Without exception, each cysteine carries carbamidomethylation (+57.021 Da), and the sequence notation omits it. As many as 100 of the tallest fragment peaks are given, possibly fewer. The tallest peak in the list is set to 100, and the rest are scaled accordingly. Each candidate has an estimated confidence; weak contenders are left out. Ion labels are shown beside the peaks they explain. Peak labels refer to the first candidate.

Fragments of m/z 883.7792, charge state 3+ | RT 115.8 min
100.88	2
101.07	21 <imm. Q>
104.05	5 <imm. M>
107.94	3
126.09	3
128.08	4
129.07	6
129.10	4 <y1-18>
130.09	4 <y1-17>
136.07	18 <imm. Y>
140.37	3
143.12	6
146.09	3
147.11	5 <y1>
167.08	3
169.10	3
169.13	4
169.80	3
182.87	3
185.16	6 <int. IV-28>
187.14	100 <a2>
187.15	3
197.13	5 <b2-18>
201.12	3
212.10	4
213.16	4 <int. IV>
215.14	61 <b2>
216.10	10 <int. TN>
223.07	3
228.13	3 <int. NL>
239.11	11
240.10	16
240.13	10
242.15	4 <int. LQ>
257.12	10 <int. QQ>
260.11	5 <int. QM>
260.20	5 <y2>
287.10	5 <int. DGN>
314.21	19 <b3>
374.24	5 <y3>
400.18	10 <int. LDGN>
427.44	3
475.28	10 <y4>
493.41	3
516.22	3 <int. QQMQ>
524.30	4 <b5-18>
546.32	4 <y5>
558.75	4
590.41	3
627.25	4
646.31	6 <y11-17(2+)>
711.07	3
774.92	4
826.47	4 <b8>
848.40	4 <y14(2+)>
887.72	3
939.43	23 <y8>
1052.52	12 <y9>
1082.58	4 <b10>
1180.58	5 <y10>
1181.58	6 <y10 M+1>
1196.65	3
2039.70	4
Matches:
- TIVLDGNLQQMQQQLDDYATNLK, confident
Modifications: none
Molecular formula: C113H185N31O40S
Calculated monoisotopic mass: 2648.3116 Da
Error: +1.6 ppm
Source protein: Vitellogenin domain-containing protein (Bm14109, A0A4E9FEZ1)
Position in protein: 1001-1023
Organism: Brugia malayi

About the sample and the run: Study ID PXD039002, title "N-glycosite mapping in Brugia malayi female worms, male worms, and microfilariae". Species: Brugia malayi. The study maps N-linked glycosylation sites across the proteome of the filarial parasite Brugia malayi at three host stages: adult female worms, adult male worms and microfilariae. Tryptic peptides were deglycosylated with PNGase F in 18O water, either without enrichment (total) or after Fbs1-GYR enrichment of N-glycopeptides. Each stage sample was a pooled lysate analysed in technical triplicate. Proteins were proteolysed with trypsin. Data were collected with HCD fragmentation on Q Exactive.